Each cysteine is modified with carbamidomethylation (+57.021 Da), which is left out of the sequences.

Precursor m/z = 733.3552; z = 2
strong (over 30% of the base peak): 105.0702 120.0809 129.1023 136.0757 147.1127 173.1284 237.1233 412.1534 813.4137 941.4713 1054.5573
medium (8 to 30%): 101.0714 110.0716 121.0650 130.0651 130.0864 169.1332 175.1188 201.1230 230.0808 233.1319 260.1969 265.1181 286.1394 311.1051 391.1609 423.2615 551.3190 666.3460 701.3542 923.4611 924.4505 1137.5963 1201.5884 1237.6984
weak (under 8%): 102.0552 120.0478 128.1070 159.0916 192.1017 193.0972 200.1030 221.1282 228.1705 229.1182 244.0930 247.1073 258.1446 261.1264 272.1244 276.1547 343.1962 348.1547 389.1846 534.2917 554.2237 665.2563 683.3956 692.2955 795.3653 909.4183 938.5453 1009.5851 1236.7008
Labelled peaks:
mz,ion
147.1127,y1 +K
260.1969,y2 +I
423.2615,y3 +Y
551.3190,y4 +Q
666.3460,y5 +D
813.4137,y6 +F
941.4713,y7 +Q
1054.5573,y8 +I
1201.5884,y9 +M[Oxidation]
265.1181,b2 +TY
412.1534,b3 +M[Oxidation]
129.1023,y1-H2O
130.0864,y1-NH3
534.2917,y4-NH3
923.4611,y7-H2O
924.4505,y7-NH3
1137.5963,y9-CH4SO
247.1073,b2-H2O
348.1547,b3-CH4SO
237.1233,a2
701.3542,prec-CH4SO++
233.1319,int M[Oxidation]I-CO
244.0930,int DQ
261.1264,int M[Oxidation]I
311.1051,int YM[Oxidation]
389.1846,int M[Oxidation]IQ
391.1609,int QFD
554.2237,int FDQY
101.0714,Q immonium
120.0809,F immonium
136.0757,Y immonium
ID: TYM[Oxidation]IQFDQYIK (99%)
PTMs: oxidation on M3
Formula: C68H100N14O20S
Calculated monoisotopic mass: 1464.6959 Da
From protein: Apolipoprotein B-100 (APOB, P04114)
Organism: Homo sapiens
Measured neutral mass: 1464.696 Da
Order taken from the database: T1-Y2

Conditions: The sample originates from Homo sapiens. Sample details: extract: depleted plasma, basic reversed-phase peptide fraction; fraction: 3. These are HCD spectra.